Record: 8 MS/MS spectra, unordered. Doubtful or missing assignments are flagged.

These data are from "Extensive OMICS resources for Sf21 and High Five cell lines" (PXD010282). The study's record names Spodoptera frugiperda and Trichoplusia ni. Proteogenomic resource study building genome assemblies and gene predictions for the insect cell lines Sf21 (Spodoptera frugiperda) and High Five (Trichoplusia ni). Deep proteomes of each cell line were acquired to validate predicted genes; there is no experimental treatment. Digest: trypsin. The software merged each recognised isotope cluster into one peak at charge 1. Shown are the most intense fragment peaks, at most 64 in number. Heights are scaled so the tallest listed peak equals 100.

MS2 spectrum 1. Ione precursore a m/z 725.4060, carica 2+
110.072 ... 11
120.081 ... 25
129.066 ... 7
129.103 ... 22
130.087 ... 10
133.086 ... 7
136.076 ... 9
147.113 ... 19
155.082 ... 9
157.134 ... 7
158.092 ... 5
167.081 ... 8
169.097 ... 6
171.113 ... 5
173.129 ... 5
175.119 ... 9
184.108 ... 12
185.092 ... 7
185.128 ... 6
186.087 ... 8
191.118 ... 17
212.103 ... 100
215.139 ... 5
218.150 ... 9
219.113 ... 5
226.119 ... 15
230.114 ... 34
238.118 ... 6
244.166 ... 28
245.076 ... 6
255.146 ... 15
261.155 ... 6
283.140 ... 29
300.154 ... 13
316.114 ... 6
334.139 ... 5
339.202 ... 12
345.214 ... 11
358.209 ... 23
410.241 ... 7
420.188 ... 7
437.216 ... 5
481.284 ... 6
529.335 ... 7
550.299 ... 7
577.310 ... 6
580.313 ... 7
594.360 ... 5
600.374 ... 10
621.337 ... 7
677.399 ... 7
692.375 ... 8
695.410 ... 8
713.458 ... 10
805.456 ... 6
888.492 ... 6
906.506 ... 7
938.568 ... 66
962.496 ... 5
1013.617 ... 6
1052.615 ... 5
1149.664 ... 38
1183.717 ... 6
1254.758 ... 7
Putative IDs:
1. LGEIVTHELVPGGK via the M+1 peak (0.40)
2. IGEKVDLSHNLPK (0.10)
Peak labels (first sequence): 110.072 is immonium H; 129.103 is y1-H2O; 130.087 is y1-NH3; 147.113 is y1; 171.113 is b2; 261.155 is y3; 300.154 is b3; 358.209 is y4; 1149.664 is y11

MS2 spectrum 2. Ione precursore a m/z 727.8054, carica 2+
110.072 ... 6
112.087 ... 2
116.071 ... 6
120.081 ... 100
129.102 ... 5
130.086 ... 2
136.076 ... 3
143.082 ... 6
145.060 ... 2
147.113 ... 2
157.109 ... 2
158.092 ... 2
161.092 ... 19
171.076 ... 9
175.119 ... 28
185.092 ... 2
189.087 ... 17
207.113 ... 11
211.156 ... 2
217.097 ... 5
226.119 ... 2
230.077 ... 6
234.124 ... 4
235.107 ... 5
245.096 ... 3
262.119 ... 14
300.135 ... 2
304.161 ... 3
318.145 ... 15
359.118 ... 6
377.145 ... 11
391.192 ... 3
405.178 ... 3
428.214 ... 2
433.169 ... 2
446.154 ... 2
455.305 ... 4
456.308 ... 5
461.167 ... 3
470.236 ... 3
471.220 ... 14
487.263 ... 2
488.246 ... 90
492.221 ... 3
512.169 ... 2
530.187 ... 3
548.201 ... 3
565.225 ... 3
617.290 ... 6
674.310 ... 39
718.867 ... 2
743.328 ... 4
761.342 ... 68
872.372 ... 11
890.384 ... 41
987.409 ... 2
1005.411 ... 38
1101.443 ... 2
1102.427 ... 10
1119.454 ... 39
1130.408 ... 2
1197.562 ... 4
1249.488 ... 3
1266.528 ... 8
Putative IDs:
1. TSFNDESGEPSER (0.99)
Peak labels: 112.087 is immonium R-NH3; 120.081 is immonium F; 145.060 is internal SG; 157.109 is y1-H2O; 158.092 is y1-NH3; 161.092 is a2; 171.076 is b2-H2O; 175.119 is y1; 185.092 is internal PS; 189.087 is b2; 207.113 is internal SF-CO; 217.097 is internal SF-H2O; 230.077 is internal ND; 234.124 is internal FN-CO; 235.107 is internal SF; 262.119 is internal FN; 304.161 is y2; 318.145 is b3-H2O; 359.118 is internal NDE; 377.145 is internal FND; 391.192 is y3; 433.169 is b4-NH3; 446.154 is internal NDES; 470.236 is y4-H2O; 471.220 is y4-NH3; 488.246 is y4; 548.201 is b5-NH3; 565.225 is b5; 617.290 is y5; 674.310 is y6; 743.328 is y7-H2O; 761.342 is y7; 872.372 is y8-H2O; 890.384 is y8; 987.409 is y9-H2O; 1005.411 is y9; 1101.443 is y10-H2O; 1102.427 is y10-NH3; 1119.454 is y10; 1249.488 is y11-NH3; 1266.528 is y11

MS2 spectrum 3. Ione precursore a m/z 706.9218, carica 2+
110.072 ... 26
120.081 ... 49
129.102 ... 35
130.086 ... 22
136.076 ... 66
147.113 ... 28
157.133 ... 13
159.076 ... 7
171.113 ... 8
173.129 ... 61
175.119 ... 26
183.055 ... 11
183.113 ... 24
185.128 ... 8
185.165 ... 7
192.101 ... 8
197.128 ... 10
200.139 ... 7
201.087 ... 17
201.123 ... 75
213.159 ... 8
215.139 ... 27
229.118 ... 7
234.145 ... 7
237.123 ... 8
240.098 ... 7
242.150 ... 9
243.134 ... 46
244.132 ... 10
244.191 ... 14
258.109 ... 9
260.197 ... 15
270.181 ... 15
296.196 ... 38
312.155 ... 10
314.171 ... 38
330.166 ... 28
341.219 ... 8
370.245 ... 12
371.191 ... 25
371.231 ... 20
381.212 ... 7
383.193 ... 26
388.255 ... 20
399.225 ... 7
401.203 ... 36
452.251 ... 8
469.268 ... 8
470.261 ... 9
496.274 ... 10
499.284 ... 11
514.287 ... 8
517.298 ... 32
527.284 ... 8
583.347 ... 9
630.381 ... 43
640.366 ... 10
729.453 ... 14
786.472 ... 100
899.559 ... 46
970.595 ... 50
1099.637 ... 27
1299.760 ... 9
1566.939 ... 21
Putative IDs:
1. ISLEALGVLEQLK (0.99)
Peak labels: 129.102 is y1-H2O; 130.086 is y1-NH3; 147.113 is y1; 157.133 is internal AL-CO; 171.113 is internal LG; 173.129 is a2; 183.113 is b2-H2O; 185.128 is internal AL; 185.165 is internal VL-CO; 201.087 is internal EA; 201.123 is b2; 213.159 is internal VL; 215.139 is internal LE-CO; 240.098 is internal EQ-H2O; 242.150 is internal QL; 243.134 is internal LE; 258.109 is internal EQ; 260.197 is y2; 270.181 is internal LGV; 296.196 is b3-H2O; 312.155 is internal SLE-H2O; 314.171 is internal LEA; 330.166 is internal SLE; 341.219 is internal ALGV; 370.245 is y3-H2O; 371.191 is internal LEQ; 371.231 is y3-NH3; 388.255 is y3; 399.225 is internal GVLE; 401.203 is internal SLEA; 470.261 is internal VLEQ; 496.274 is b5-H2O; 499.284 is y4-H2O; 514.287 is b5; 517.298 is y4; 630.381 is y5; 729.453 is y6; 786.472 is y7; 899.559 is y8; 970.595 is y9; 1099.637 is y10; 1299.760 is y12

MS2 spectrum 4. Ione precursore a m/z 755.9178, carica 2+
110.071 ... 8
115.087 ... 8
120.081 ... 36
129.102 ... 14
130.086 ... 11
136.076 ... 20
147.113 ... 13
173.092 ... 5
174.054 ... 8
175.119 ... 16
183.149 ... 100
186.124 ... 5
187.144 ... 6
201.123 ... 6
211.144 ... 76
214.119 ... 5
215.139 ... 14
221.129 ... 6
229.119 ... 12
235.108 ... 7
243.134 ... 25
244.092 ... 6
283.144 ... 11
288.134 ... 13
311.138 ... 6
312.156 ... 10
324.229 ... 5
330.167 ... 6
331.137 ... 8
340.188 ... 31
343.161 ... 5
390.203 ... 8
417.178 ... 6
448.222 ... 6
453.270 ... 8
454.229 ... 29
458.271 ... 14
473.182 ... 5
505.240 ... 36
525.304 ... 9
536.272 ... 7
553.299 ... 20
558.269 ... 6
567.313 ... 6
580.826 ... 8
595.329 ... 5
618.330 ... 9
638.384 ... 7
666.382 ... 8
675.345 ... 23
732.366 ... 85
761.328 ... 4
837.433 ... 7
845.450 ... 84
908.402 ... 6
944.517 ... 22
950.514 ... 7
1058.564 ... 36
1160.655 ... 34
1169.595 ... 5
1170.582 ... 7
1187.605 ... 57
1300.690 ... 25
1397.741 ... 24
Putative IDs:
1. IPIENVLGGIGN[Ammonia-loss]GFK (0.70)
Peak labels: 120.081 is immonium F; 129.102 is y1-H2O; 130.086 is y1-NH3; 147.113 is y1; 183.149 is a2; 186.124 is internal NV-CO; 211.144 is b2; 214.119 is internal NV; 215.139 is internal IE-CO; 243.134 is internal IE; 244.092 is internal EN; 324.229 is b3; 340.188 is internal PIE; 343.161 is internal ENV; 448.222 is y4; 453.270 is b4; 454.229 is internal PIEN; 505.240 is y5; 553.299 is internal PIENV; 567.313 is b5; 618.330 is y6; 638.384 is a6; 666.382 is b6; 675.345 is y7; 732.366 is y8; 845.450 is y9; 944.517 is y10; 1058.564 is y11; 1169.595 is y12-H2O; 1170.582 is y12-NH3; 1187.605 is y12; 1300.690 is y13; 1397.741 is y14

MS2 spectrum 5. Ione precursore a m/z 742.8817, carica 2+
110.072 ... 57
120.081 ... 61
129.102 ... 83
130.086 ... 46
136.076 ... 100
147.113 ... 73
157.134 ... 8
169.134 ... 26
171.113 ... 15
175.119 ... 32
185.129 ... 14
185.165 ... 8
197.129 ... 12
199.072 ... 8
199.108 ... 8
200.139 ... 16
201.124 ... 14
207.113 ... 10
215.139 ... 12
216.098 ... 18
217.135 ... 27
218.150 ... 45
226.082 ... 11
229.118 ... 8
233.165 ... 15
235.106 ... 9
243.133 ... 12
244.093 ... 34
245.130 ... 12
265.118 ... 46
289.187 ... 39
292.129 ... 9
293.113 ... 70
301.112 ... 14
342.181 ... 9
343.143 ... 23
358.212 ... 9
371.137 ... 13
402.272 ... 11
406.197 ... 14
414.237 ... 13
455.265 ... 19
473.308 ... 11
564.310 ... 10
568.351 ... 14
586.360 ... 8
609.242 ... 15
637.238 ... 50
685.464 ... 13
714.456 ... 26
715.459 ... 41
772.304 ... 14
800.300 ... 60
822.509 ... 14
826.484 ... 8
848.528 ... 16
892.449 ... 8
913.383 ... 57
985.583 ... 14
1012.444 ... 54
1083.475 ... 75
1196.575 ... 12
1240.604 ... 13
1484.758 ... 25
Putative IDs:
1. C[Pyro-carbamidomethyl]AGVEHYLVAIAAK (0.70)
Peak labels: 110.072 is immonium H; 129.102 is y1-H2O; 130.086 is y1-NH3; 136.076 is immonium Y; 147.113 is y1; 157.134 is internal AI-CO; 171.113 is internal VA; 185.129 is internal AI; 200.139 is y2-H2O; 201.124 is y2-NH3; 218.150 is y2; 229.118 is internal VE; 289.187 is y3; 343.143 is a4; 371.137 is b4; 402.272 is y4; 473.308 is y5; 609.242 is a6; 637.238 is b6; 685.464 is y7; 772.304 is a7; 800.300 is b7; 848.528 is y8; 913.383 is b8; 985.583 is y9; 1012.444 is b9; 1083.475 is b10; 1196.575 is b11; 1484.758 is parent

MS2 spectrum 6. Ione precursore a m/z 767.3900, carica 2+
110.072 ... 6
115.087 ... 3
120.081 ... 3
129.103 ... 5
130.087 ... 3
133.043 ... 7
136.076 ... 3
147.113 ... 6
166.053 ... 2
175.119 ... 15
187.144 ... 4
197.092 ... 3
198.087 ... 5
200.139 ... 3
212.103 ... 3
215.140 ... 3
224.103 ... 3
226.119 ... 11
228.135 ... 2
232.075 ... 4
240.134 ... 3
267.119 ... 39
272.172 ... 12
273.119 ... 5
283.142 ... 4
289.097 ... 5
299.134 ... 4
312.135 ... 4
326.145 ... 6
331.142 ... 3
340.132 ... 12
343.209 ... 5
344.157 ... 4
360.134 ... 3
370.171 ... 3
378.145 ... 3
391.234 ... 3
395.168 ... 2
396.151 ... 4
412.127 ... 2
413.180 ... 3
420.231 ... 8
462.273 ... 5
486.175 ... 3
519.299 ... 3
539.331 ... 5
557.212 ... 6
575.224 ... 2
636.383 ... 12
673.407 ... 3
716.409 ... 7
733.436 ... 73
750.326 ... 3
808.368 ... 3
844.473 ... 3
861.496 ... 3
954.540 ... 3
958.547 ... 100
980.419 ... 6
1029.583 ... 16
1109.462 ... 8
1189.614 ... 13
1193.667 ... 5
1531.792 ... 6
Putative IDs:
1. GSAGAC[Carbamidomethyl]APQPPPVAPR via the M+1 peak (0.99)
Peak labels: 133.043 is immonium C(cam); 175.119 is y1; 198.087 is b3-H2O; 226.119 is internal PQ; 232.075 is internal AC[Carbamidomethyl]; 272.172 is y2; 273.119 is b4; 289.097 is internal GAC[Carbamidomethyl]; 326.145 is b5-H2O; 343.209 is y3; 344.157 is b5; 360.134 is internal AGAC[Carbamidomethyl]; 391.234 is internal PPPV; 462.273 is internal PPPVA; 486.175 is b6-H2O; 539.331 is y5; 557.212 is b7-H2O; 575.224 is b7; 636.383 is y6; 716.409 is y7-NH3; 733.436 is y7; 844.473 is y8-NH3; 861.496 is y8; 958.547 is y9; 1029.583 is y10; 1189.614 is y11

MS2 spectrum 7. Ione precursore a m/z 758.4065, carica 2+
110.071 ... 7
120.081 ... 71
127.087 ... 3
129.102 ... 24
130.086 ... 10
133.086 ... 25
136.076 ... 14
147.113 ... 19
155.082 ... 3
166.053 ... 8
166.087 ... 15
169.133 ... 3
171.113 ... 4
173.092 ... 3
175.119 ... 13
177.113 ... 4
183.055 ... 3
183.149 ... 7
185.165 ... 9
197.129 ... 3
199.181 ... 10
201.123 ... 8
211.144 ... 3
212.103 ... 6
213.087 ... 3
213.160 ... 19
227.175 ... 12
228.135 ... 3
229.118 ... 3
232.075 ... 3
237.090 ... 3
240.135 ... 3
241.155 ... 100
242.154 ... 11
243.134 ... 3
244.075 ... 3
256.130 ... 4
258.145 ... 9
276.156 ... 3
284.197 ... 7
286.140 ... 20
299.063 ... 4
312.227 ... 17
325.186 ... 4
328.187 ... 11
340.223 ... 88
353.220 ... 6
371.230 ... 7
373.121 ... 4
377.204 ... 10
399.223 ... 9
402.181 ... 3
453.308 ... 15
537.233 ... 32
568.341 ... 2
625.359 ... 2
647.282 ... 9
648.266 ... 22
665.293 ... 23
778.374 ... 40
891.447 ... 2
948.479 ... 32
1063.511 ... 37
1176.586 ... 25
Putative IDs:
1. [Formyl]-VLVLDGIIQC[Carbamidomethyl]TEK (0.90)
Peak labels: 129.102 is y1-H2O; 130.086 is y1-NH3; 147.113 is y1; 171.113 is internal GI; 199.181 is internal II-CO; 201.123 is internal LD-CO; 213.160 is a2; 227.175 is internal II; 229.118 is internal LD; 241.155 is b2; 258.145 is y2-H2O; 276.156 is y2; 284.197 is internal GII; 286.140 is internal LDG; 312.227 is a3; 328.187 is internal VLD; 340.223 is b3; 377.204 is y3; 399.223 is internal LDGI; 402.181 is internal IQC[Carbamidomethyl]; 453.308 is b4; 537.233 is y4; 568.341 is b5; 625.359 is b6; 647.282 is y5-H2O; 648.266 is y5-NH3; 665.293 is y5; 778.374 is y6; 948.479 is y8; 1063.511 is y9; 1176.586 is y10

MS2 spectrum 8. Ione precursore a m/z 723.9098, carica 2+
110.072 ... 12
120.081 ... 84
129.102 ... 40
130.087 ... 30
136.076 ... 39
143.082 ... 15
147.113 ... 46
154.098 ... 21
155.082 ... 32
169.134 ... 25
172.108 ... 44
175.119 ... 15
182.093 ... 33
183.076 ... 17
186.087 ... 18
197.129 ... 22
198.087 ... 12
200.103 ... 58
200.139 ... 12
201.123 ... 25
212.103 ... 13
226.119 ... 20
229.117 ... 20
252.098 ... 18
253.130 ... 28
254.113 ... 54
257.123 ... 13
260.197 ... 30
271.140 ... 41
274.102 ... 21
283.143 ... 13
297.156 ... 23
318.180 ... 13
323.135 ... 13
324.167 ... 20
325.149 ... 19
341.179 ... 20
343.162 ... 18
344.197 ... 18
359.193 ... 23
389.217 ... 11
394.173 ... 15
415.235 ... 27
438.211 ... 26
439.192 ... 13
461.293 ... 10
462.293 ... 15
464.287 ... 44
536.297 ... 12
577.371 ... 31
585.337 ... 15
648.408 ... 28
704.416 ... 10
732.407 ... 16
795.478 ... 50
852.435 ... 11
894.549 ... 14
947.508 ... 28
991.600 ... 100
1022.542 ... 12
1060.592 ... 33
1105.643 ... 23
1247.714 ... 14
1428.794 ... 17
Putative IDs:
1. QAAANPVFALGFLK (0.99)
Peak labels: 120.081 is immonium F; 129.102 is y1-H2O; 130.087 is y1-NH3; 143.082 is internal AA; 147.113 is y1; 169.134 is internal PV-CO; 172.108 is a2; 182.093 is b2-H2O; 183.076 is b2-NH3; 186.087 is internal AN; 197.129 is internal PV; 200.103 is b2; 212.103 is internal NP; 253.130 is b3-H2O; 254.113 is b3-NH3; 257.123 is internal AAN; 260.197 is y2; 271.140 is b3; 283.143 is internal ANP; 318.180 is internal VFA; 324.167 is b4-H2O; 325.149 is b4-NH3; 344.197 is internal PVF; 389.217 is internal FALG; 415.235 is internal PVFA; 438.211 is b5-H2O; 439.192 is b5-NH3; 464.287 is y4; 577.371 is y5; 585.337 is internal PVFALG; 648.408 is y6; 795.478 is y7; 852.435 is b9-H2O; 894.549 is y8; 991.600 is y9; 1022.542 is b11-H2O; 1105.643 is y10; 1247.714 is y12